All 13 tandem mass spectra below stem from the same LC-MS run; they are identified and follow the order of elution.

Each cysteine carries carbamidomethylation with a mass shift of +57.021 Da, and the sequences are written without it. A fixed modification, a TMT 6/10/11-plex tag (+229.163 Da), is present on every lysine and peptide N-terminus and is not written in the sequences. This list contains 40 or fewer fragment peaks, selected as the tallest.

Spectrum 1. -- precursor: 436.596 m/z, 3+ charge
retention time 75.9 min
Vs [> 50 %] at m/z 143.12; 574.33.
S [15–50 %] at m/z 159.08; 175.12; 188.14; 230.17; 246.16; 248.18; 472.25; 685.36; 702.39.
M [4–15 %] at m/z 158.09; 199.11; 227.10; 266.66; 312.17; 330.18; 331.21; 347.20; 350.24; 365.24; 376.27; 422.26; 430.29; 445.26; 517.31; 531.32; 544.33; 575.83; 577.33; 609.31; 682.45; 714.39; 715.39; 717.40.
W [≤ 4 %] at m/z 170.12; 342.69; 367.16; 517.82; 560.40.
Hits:
  SLLRHPEAR, probability 0.99
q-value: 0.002
Neutral mass: 1306.766 Da
Stretches of unproven order: S1-L2, L3-R4, P6-E7
Assigned peaks: 158.09 y1-NH3, 175.12 y1, 230.17 whole tag, 246.16 y2, 350.24 b4^2, 430.29 b2, 472.25 y4, 609.31 y5, 682.45 b4-NH3

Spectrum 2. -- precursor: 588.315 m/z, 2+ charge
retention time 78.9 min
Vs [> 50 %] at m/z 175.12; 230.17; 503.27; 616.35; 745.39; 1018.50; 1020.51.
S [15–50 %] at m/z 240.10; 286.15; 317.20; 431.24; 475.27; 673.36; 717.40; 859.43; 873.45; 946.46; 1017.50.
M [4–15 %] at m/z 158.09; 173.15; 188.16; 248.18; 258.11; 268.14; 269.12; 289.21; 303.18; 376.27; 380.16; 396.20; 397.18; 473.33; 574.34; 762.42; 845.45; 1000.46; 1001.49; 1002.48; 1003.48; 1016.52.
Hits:
  SGELEQQR, probability 0.99
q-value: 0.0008
Neutral mass: 1174.615 Da
Stretches of unproven order: G2-E3
Assigned peaks: 158.09 y1-NH3, 175.12 y1, 230.17 whole tag, 240.10 int(EQ-H2O), 258.11 int(EQ), 286.15 y2-NH3, 289.21 a1, 303.18 y2, 317.20 b1, 431.24 y3, 475.27 a3, 503.27 b3, 616.35 b4, 673.36 y5, 717.40 a5, 745.39 b5, 845.45 a6, 859.43 y7, 873.45 b6

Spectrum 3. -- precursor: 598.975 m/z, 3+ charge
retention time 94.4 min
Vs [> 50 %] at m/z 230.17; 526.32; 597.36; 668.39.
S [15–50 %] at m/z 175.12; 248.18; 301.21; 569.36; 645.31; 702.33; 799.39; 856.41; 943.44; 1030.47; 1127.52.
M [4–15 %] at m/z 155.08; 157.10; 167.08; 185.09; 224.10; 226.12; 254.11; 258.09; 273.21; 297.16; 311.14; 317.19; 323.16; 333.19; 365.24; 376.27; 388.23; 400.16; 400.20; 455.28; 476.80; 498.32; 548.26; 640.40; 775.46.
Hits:
  APGAAAPSSGPGPCAAAR, probability 0.99
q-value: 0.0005
Neutral mass: 1793.903 Da
Stretches of unproven order: P2-G3
Assigned peaks: 155.08 int(PG), 157.10 int(PS-CO), 167.08 int(PS-H2O), 175.12 y1, 185.09 int(PS), 226.12 int(PGA), 230.17 whole tag, 258.09 int(PC), 273.21 a1, 297.16 int(PGAA), 301.21 b1, 317.19 y3, 323.16 y6^2, 388.23 y4, 400.16 int(PCAA), 400.20 y8^2, 455.28 b3, 498.32 a4, 526.32 b4, 548.26 y5, 569.36 a5, 597.36 b5, 640.40 a6, 645.31 y6, 668.39 b6, 702.33 y7, 799.39 y8, 856.41 y9, 943.44 y10, 1030.47 y11, 1127.52 y12

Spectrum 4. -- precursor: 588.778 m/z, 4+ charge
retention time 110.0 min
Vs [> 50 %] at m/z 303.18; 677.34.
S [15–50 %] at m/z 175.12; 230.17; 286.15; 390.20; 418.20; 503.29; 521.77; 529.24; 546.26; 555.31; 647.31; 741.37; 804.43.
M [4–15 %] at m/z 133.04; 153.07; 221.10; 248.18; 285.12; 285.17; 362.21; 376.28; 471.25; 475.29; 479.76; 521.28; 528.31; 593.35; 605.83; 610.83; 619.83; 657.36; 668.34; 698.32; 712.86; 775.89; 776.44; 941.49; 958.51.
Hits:
  CLPGFHM(+15.99)LTDAGCTQDQR, probability 0.90
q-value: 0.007
Neutral mass: 2351.083 Da
Stretches of unproven order: P3-G4, M7-C13
Assigned peaks: 133.04 C(cam) immonium, 175.12 y1, 230.17 whole tag, 285.17 y2-H2O, 286.15 y2-NH3, 303.18 y2, 362.21 a1, 390.20 b1, 418.20 y3, 471.25 b6^2, 475.29 a2, 503.29 b2, 529.24 y4-NH3, 546.26 y4, 647.31 y5, 657.36 b4, 804.43 b5, 941.49 b6

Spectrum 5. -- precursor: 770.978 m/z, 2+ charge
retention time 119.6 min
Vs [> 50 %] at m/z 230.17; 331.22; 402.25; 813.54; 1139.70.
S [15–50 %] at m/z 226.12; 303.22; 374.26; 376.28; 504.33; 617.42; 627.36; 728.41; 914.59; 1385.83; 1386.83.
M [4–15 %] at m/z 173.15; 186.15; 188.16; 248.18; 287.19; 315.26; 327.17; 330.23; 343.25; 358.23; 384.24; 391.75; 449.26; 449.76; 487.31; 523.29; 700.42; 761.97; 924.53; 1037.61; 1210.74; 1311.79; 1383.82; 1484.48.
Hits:
  TAPQTPVLQK, probability 0.99
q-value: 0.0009
Neutral mass: 1539.941 Da
Stretches of unproven order: P3-Q4, P6-V7
Assigned peaks: 226.12 int(PQ), 230.17 whole tag, 303.22 a1, 327.17 int(PQT), 331.22 b1, 374.26 a2, 376.28 y1, 384.24 b2-H2O, 402.25 b2, 487.31 y2-NH3, 504.33 y2, 523.29 int(PQTPV), 617.42 y3, 627.36 b4, 700.42 a5, 728.41 b5, 761.97 precursor-H2O^2, 813.54 y5, 914.59 y6, 924.53 b7, 1037.61 b8, 1139.70 y8, 1210.74 y9

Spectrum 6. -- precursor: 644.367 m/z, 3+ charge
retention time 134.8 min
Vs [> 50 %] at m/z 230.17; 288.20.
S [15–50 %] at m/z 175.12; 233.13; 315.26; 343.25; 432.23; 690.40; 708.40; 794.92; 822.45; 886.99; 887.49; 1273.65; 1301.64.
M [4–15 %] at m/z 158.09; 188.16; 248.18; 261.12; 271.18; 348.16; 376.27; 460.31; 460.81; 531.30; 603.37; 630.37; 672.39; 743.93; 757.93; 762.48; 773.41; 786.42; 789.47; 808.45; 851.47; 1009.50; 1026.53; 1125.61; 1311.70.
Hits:
  LPYSVVRNEQVEIR, probability 0.99
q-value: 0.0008
Neutral mass: 1930.079 Da
Stretches of unproven order: P2-Y3, V6-N8, E9-Q10
Assigned peaks: 158.09 y1-NH3, 175.12 y1, 230.17 whole tag, 233.13 int(PY-CO), 261.12 int(PY), 271.18 y2-NH3, 288.20 y2, 315.26 a1, 343.25 b1, 348.16 int(PYS), 603.37 b3, 672.39 b4-H2O, 690.40 b4, 708.40 b10^2, 757.93 b11^2, 773.41 y6, 786.42 y13-NH3^2, 789.47 b5, 794.92 y13^2, 822.45 b12^2, 1026.53 y8-NH3, 1125.61 y9-NH3, 1311.70 y11-NH3

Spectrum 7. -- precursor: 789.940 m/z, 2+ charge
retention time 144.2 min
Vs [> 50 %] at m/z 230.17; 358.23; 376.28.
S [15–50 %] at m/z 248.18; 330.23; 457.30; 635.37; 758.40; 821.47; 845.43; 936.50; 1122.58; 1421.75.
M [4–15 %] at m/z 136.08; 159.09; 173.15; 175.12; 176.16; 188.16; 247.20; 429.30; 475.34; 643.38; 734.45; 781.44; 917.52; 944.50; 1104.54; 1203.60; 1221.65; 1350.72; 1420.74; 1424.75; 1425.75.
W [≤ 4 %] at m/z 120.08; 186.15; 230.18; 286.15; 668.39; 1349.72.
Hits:
  QVWDSVCVK, probability 0.99
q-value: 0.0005
Neutral mass: 1577.865 Da
Stretches of unproven order: none
Assigned peaks: 159.09 W immonium, 230.17 whole tag, 286.15 int(VW), 330.23 a1, 358.23 b1, 376.28 y1, 429.30 a2, 457.30 b2, 475.34 y2, 635.37 y3, 643.38 b3, 734.45 y4, 758.40 b4, 821.47 y5, 845.43 b5, 936.50 y6, 944.50 b6, 1104.54 b7, 1122.58 y7, 1203.60 b8, 1221.65 y8

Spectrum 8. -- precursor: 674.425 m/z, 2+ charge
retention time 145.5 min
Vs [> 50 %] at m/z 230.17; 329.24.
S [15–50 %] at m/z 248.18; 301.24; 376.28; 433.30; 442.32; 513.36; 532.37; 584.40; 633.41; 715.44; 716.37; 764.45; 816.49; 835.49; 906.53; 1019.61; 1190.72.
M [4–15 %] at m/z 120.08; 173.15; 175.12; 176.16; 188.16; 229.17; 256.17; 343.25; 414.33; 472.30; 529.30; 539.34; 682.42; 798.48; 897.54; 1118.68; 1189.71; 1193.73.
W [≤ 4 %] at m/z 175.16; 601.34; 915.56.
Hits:
  VIAAMTVGK, probability 0.99
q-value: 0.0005
Neutral mass: 1346.835 Da
Stretches of unproven order: none
Assigned peaks: 230.17 whole tag, 256.17 int(IAA), 301.24 a1, 329.24 b1, 376.28 y1, 414.33 a2, 433.30 y2, 442.32 b2, 513.36 b3, 532.37 y3, 584.40 b4, 633.41 y4, 715.44 b5, 764.45 y5, 798.48 b6-H2O, 816.49 b6, 835.49 y6, 897.54 b7-H2O, 906.53 y7, 915.56 b7, 1019.61 y8

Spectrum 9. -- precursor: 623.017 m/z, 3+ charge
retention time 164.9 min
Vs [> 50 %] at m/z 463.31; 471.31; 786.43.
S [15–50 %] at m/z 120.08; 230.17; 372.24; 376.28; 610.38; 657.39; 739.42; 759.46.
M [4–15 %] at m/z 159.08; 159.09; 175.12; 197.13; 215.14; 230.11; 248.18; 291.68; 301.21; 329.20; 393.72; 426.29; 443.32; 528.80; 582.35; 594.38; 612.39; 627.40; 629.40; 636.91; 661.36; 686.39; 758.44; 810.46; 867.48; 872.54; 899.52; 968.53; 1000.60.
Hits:
  AAVWEITGAEFSK, probability 0.99
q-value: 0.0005
Neutral mass: 1866.029 Da
Stretches of unproven order: none
Assigned peaks: 120.08 F immonium, 159.08 int(TG), 159.09 W immonium, 197.13 int(IT-H2O), 215.14 int(IT), 230.11 int(TGA), 230.17 whole tag, 301.21 b1, 372.24 b2, 376.28 y1, 443.32 a3, 463.31 y2, 471.31 b3, 610.38 y3, 629.40 a4, 657.39 b4, 739.42 y4, 758.44 a5, 786.43 b5, 810.46 y5, 867.48 y6, 899.52 b6, 968.53 y7

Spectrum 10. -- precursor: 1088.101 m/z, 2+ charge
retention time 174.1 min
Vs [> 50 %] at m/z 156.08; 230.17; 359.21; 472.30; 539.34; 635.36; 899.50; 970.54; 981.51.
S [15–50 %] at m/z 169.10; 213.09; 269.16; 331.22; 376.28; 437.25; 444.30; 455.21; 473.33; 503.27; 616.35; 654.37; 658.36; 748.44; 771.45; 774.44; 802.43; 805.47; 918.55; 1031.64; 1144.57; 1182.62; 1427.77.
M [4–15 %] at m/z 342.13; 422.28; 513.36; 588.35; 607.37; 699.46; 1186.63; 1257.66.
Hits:
  ELYLGLLYPTEDYK, probability 0.99
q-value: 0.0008
Neutral mass: 2174.187 Da
Stretches of unproven order: P9-E11
Assigned peaks: 230.17 whole tag, 331.22 a1, 359.21 b1, 376.28 y1, 444.30 a2, 472.30 b2, 539.34 y2, 607.37 a3, 635.36 b3, 654.37 y3, 748.44 b4, 805.47 b5, 918.55 b6, 981.51 y6, 1031.64 b7, 1144.57 y7, 1257.66 y8, 1427.77 y10

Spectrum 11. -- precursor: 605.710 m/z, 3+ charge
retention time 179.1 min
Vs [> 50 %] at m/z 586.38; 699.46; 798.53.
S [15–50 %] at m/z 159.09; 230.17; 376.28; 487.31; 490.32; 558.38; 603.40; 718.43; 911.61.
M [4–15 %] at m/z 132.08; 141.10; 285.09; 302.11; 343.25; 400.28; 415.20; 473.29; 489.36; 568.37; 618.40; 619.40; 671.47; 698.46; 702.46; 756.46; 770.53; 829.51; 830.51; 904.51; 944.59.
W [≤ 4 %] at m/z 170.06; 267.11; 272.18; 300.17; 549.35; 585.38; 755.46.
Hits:
  LGSVLVLWDINK, probability 0.99
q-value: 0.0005
Neutral mass: 1814.108 Da
Stretches of unproven order: none
Assigned peaks: 159.09 W immonium, 230.17 whole tag, 272.18 int(LW-CO), 300.17 int(LW), 302.11 int(WD), 343.25 b1, 376.28 y1, 400.28 b2, 415.20 int(LWD), 473.29 y2-NH3, 487.31 b3, 490.32 y2, 558.38 a4, 568.37 b4-H2O, 586.38 b4, 603.40 y3, 671.47 a5, 699.46 b5, 718.43 y4, 770.53 a6, 798.53 b6, 904.51 y5, 911.61 b7

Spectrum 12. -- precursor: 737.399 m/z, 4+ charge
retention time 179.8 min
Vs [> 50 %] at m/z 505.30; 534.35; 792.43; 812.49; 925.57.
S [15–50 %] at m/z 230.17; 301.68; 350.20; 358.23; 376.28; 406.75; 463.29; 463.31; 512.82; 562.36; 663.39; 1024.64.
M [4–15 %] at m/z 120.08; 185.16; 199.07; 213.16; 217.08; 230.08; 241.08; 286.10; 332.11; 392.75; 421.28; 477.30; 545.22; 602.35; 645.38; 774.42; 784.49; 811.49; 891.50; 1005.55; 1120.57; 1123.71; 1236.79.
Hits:
  QFPPILVVLASSESEDNVEEASK, probability 0.99
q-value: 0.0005
Neutral mass: 2945.567 Da
Stretches of unproven order: P4-I5, A10-E15
Assigned peaks: 120.08 F immonium, 185.16 int(LV-CO), 199.07 int(SE-H2O), 213.16 int(LV), 217.08 int(SE), 230.08 int(DN), 230.17 whole tag, 332.11 int(SED), 358.23 b1, 376.28 y1, 421.28 int(PPIL), 463.31 y2, 477.30 a2, 505.30 b2, 534.35 y3, 602.35 b3, 645.38 y4-H2O, 663.39 y4, 774.42 y5-H2O, 784.49 a5, 792.43 y5, 812.49 b5, 891.50 y6, 925.57 b6, 1005.55 y7, 1024.64 b7, 1120.57 y8, 1123.71 b8, 1236.79 b9

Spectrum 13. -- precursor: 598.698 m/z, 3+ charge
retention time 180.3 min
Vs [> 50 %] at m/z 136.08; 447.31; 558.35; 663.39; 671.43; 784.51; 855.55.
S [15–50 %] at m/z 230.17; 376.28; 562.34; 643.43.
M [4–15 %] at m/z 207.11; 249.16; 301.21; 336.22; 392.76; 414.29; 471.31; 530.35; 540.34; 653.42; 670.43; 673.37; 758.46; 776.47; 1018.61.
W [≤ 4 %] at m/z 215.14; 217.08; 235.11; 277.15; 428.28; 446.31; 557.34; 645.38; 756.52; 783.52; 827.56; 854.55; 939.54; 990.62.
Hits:
  ALGSILAYLTDAK, probability 0.99
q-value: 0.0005
Neutral mass: 1793.072 Da
Stretches of unproven order: none
Assigned peaks: 136.08 Y immonium, 207.11 int(AY-CO), 215.14 int(LT), 217.08 int(TD), 230.17 whole tag, 235.11 int(AY), 249.16 int(YL-CO), 277.15 int(YL), 301.21 b1, 376.28 y1, 414.29 b2, 447.31 y2, 471.31 b3, 530.35 a4, 540.34 b4-H2O, 558.35 b4, 562.34 y3, 643.43 a5, 645.38 y4-H2O, 653.42 b5-H2O, 663.39 y4, 671.43 b5, 756.52 a6, 758.46 y5-H2O, 776.47 y5, 784.51 b6, 827.56 a7, 855.55 b7, 939.54 y6, 990.62 a8, 1018.61 b8

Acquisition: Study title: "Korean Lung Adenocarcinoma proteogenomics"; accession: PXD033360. The sample under study is from Homo sapiens. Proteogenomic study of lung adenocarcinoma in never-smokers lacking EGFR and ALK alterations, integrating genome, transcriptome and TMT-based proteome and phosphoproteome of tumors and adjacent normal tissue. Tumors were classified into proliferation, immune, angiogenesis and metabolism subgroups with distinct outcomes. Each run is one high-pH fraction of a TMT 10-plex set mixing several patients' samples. Conditions of this sample: material: lung tissue; clinical group: never-smoker lung adenocarcinoma without EGFR or ALK alteration; extract: tryptic peptides, high-pH reversed-phase fraction, global proteome; fraction: 7. Proteolysis was carried out with trypsin. How were the spectra acquired? On Q Exactive, using HCD.